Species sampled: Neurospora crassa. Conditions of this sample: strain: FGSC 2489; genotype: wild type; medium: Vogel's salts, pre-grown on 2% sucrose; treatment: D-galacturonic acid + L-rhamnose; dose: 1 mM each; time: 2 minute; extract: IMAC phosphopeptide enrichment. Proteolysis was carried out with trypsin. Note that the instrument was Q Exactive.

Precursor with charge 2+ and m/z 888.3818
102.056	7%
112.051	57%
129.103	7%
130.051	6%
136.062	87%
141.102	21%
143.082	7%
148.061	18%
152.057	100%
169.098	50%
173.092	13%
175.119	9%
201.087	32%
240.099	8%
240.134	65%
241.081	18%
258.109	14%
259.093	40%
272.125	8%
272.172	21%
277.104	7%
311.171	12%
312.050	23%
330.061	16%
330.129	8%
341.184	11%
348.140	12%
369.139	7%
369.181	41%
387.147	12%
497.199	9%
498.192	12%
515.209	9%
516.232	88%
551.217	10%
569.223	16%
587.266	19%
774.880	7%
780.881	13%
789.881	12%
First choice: EAQADAY(ph)VVMENEVK (prob. 0.60)
Measured neutral mass: 1774.749 Da
Peak assignments: b2 = 201.09; b5 = 515.21; y1-18 = 129.10; b5-18 = 497.20; b5-17 = 498.19; b6-17 = 569.22; a1 = 102.06; a2 = 173.09